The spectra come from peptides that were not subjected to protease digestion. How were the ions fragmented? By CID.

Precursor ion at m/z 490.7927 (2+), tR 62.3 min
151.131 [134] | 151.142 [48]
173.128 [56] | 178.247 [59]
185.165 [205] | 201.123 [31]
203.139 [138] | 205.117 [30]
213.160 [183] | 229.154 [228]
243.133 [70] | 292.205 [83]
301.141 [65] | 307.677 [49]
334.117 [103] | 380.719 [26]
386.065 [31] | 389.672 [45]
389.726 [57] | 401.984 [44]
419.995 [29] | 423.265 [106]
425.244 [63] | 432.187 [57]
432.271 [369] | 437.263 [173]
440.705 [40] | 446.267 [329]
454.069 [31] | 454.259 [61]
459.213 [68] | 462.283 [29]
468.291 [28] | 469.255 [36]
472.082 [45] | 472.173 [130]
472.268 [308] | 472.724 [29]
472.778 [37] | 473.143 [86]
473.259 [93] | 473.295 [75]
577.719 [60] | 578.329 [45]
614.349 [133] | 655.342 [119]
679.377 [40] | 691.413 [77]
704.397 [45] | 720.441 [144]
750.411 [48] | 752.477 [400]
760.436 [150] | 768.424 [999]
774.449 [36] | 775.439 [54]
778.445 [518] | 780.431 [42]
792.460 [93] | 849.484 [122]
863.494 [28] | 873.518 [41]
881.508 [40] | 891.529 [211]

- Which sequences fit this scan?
  VLLDHLSLA (prob. 99%)

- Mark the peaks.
  203.139 → y2
655.342 → y6
768.424 → y7
881.508 → y8
213.160 → b2
578.329 → b5
691.413 → b6
778.445 → b7
389.726 → b7 2+
891.529 → b8
446.267 → b8 2+
750.411 → y7-H2O
863.494 → y8-H2O
760.436 → b7-H2O
380.719 → b7-H2O 2+
873.518 → b8-H2O
437.263 → b8-H2O 2+
185.165 → a2
173.128 → int(LS-CO)
201.123 → int(LS)

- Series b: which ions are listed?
  b2, b5, b6, b7 and b8.

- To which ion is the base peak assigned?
  mz=768.424; ion=y7; description=the last 7 residues (LDHLSLA), charge 1+

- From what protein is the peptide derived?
  Interleukin-12 subunit alpha (IL12A, P29459), residues 14 to 22.

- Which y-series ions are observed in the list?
  y2, y6, y7 and y8.